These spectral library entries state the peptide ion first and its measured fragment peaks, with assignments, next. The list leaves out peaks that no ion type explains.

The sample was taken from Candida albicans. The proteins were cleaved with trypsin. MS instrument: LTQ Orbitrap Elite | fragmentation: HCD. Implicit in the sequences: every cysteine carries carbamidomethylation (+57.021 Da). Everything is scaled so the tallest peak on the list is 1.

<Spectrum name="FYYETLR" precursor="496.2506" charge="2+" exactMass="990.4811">
<mz>120.082 136.077 158.093 175.120 187.145 215.140 271.178 283.146 293.115 311.142 389.253 518.297 681.360 844.425</mz>
<relInt>1.000 0.945 0.042 0.214 0.041 0.037 0.037 0.338 0.056 0.047 0.094 0.119 0.451 0.124</relInt>
<assignment>"imm F" "imm Y" "y1-NH3" "y1" "internal TL-CO" "internal TL" "y2-NH3" "a2" "internal YE" "b2" "y3" "y4" "y5" "y6"</assignment>
</Spectrum>
ID confidence: secure, 99%

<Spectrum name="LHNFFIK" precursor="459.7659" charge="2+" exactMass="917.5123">
<mz>110.072 120.082 129.103 130.087 147.114 223.157 251.152 260.199 403.225 409.190 546.248 659.329 668.381</mz>
<relInt>0.781 1.000 0.778 0.688 0.857 0.207 0.560 0.239 0.460 0.378 0.188 0.187 0.206</relInt>
<assignment>"imm H" "imm F" "y1-H2O" "y1-NH3" "y1" "a2" "b2" "y2" "y6^2" "internal NFF" "internal HNFF" "b5" "y5"</assignment>
</Spectrum>
ID confidence: secure, 99%

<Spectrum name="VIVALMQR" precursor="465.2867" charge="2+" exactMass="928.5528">
<mz>101.072 143.119 171.114 175.120 185.166 213.161 284.198 417.193 434.220 547.306 618.343 717.411 830.494</mz>
<relInt>0.188 0.214 0.148 0.216 1.000 0.467 0.098 0.054 0.116 0.191 0.465 0.899 0.060</relInt>
<assignment>"imm Q" "internal VA-CO" "internal VA" "y1" "a2" "b2" "internal IVA" "y3-NH3" "y3" "y4" "y5" "y6" "y7"</assignment>
</Spectrum>
ID confidence: secure, 99%

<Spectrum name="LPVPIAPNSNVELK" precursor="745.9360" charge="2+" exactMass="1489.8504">
<mz>102.056 129.103 130.087 147.114 169.135 183.150 197.130 211.145 260.198 282.183 310.214 486.270 488.310 512.249 900.483 971.522 1084.608 1181.660</mz>
<relInt>0.067 0.202 0.111 0.181 0.129 0.663 0.123 1.000 0.136 0.227 0.158 0.047 0.057 0.066 0.458 0.295 0.074 0.437</relInt>
<assignment>"imm E" "y1-H2O" "y1-NH3" "y1" "internal PV-CO" "a2" "internal PV" "b2" "y2" "internal PIA" "b3" "y9^2" "y4" "internal PNSNV" "y8" "y9" "y10" "y11"</assignment>
</Spectrum>
ID confidence: secure, 99%

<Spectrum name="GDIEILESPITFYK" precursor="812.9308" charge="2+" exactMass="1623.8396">
<mz>120.082 129.103 136.077 147.114 286.142 298.176 310.179 387.190 415.186 528.275 558.296 768.434 855.467 984.514 1097.592 1210.671</mz>
<relInt>1.000 0.635 0.850 0.542 0.774 0.431 0.284 0.250 0.886 0.368 0.458 0.422 0.474 0.419 0.668 0.243</relInt>
<assignment>"imm F" "y1-H2O" "imm Y" "y1" "b3" "internal SPI" "y2" "a4" "b4" "b5" "y4" "y6" "y7" "y8" "y9" "y10"</assignment>
</Spectrum>
ID confidence: secure, 99%